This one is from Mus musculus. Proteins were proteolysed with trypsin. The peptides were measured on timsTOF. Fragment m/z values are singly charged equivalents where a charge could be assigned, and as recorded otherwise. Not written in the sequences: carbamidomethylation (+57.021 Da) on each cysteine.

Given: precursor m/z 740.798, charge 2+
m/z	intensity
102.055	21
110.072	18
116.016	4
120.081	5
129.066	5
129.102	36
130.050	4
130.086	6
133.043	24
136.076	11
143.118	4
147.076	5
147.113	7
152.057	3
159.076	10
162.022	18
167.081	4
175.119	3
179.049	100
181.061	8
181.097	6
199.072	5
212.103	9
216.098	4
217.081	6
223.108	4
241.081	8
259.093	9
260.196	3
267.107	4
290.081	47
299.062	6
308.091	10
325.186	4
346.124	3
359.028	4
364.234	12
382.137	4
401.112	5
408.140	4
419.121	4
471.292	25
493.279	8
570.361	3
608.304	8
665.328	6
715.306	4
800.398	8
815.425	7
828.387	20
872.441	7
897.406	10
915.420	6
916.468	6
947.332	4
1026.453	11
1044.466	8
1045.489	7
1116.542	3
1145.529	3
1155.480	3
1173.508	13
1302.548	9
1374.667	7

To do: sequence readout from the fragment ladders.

The precursor's neutral mass is 1479.581 Da, given m/z 740.798 and charge 2+.

Stepping through the b ions from the N-terminus, beginning from a proton (1.007):
b 364.234: +363.227 = a stretch that the mass alone does not identify
b 493.279: +129.045 = E
b 608.304: +115.025 = D
b 665.328: +57.024 = G
b 828.387: +163.059 = Y
b 915.420: +87.033 = S
b 1044.466: +129.046 = E
b 1173.508: +129.042 = E
b 1302.548: +129.040 = E
Taking water and the last b ion from MH+ leaves 160.03 = C(+57.02)

The steps fix <363.227>EDGYSEEEC, where a mass stands for residues that they leave open.

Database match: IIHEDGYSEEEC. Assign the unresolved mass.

363.227: IIH, 363.227 by calculation
The peptide's calculated mass is 1479.582 Da.

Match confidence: confident
Assignments: 102.055 = imm E; 110.072 = imm H; 133.043 = imm C(cam); 136.076 = imm Y; 179.049 = y1; 199.072 = internal SE-H2O; 217.081 = internal SE; 241.081 = internal EE-H2O; 259.093 = internal EE; 267.107 = internal HE; 290.081 = y2-H2O; 308.091 = y2; 346.124 = internal SEE; 364.234 = b3; 382.137 = internal HED; 419.121 = y3-H2O; 493.279 = b4; 608.304 = b5; 665.328 = b6; 800.398 = a7; 828.387 = b7; 897.406 = b8-H2O; 915.420 = b8; 1026.453 = b9-H2O; 1044.466 = b9; 1173.508 = b10; 1302.548 = b11